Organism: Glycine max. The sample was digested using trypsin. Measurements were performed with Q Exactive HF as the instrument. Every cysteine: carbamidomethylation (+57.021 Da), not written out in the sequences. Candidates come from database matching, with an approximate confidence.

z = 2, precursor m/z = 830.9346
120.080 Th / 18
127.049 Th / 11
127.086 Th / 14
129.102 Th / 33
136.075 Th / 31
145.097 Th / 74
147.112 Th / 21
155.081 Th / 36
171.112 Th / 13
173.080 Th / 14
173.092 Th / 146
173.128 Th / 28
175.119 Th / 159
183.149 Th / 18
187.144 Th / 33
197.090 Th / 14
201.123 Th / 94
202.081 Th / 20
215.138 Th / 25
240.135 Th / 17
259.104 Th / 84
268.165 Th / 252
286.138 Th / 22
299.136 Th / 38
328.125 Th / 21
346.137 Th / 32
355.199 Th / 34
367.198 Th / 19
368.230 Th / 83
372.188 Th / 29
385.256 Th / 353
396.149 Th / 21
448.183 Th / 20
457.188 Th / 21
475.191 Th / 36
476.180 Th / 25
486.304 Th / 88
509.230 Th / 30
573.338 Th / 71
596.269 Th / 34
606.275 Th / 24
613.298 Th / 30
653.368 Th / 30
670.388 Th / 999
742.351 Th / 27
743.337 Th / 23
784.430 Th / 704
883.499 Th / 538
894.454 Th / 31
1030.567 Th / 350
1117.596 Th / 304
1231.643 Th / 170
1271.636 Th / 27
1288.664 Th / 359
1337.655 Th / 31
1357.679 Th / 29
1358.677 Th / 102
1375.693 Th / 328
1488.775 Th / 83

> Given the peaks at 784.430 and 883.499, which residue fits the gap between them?
It works out to 99.069, which fits valine (V) (residue mass 99.068).

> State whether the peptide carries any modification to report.
The answer is no.

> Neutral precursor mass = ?
1659.855 Da, which is the difference m/z − 1.00728 multiplied by 2.

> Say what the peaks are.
[(175.119, "y1+ +R"), (385.256, "y3+ +PI"), (486.304, "y4+ +T"), (573.338, "y5+ +S"), (670.388, "y6+ +P"), (784.430, "y7+ +N"), (883.499, "y8+ +V"), (1030.567, "y9+ +F"), (1117.596, "y10+ +S"), (1231.643, "y11+ +N"), (1288.664, "y12+ +G"), (1375.693, "y13+ +S"), (1488.775, "y14+ +L"), (173.092, "b2+ +AT"), (368.230, "y3-NH3+"), (653.368, "y6-NH3+"), (1271.636, "y12-NH3+"), (1357.679, "y13-H2O+"), (1358.677, "y13-NH3+"), (155.081, "b2-H2O+"), (268.165, "b3-H2O+"), (355.199, "b4-H2O+"), (613.298, "b7-H2O+"), (145.097, "a2+"), (173.128, "internal LS-CO"), (187.144, "internal TL-CO"), (201.123, "internal LS"), (202.081, "internal NS"), (215.138, "internal TL"), (259.104, "internal SGN"), (286.138, "internal PST"), (299.136, "internal NPS"), (346.137, "internal SGNS"), (372.188, "internal LSGN"), (120.080, "Imm-F")]

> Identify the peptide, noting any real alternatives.
ATLSGNSFVNPSTPIR - high, 99%

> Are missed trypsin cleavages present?
Zero missed sites.

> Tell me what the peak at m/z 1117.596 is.
The peak at m/z 1117.596 belongs to y10+, i.e. the last 10 residues (SFVNPSTPIR), charge 1+.

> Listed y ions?
y1, y3, y4, y5, y6, y7, y8, y9, y10, y11, y12, y13 and y14.

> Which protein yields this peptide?
Monocopper oxidase-like protein SKU5 (LOC100788318, I1K0L3), residues 392 to 407; the same sequence is also encoded elsewhere (other genes: 2).